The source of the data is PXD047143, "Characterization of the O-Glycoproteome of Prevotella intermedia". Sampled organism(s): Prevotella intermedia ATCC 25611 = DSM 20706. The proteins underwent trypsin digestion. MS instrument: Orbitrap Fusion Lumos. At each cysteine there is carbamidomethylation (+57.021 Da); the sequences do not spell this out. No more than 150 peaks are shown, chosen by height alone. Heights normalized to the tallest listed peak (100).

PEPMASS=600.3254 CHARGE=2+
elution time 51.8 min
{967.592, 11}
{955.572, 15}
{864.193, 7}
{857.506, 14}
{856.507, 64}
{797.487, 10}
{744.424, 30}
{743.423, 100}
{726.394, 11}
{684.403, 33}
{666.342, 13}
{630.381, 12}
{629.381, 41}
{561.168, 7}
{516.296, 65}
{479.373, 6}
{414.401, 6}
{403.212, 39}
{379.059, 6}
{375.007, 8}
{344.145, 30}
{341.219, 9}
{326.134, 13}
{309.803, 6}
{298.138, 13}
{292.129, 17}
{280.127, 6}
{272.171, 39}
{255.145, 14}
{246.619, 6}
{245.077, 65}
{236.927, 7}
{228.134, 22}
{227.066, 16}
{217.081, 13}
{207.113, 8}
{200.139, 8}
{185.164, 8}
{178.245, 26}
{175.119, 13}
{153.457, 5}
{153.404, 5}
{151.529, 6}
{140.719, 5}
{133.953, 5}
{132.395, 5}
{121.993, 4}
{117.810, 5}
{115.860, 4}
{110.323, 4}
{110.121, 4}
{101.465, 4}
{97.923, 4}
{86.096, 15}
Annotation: 86.096 L/I immonium | 175.119 y1 | 200.139 internal-LN-CO | 217.081 a2 | 227.066 b2-H2O | 228.134 internal-LN | 245.077 b2 | 255.145 y2-NH3 | 272.171 y2 | 326.134 b3-H2O | 341.219 internal-LNI | 344.145 b3 | 403.212 y3 | 516.296 y4 | 629.381 y5 | 630.381 y5 iso1 | 666.342 b6-H2O | 726.394 y6-NH3 | 743.423 y6 | 744.424 y6 iso1 | 856.507 y7 | 857.506 y7 iso1 | 955.572 y8
First choice: EDVLNILMPR
Certainty: 99%
Alternative assignments: nothing close
Monoisotopic mass: 1198.6380 Da | Precursor error: -1.5 ppm | Matched intensity: 72% | Backbone bonds with an ion: 8 of 9 | Protein: S-adenosylmethionine synthase (metK, A0A1P8JIW5) | Residues: 218-227 | Species: Prevotella intermedia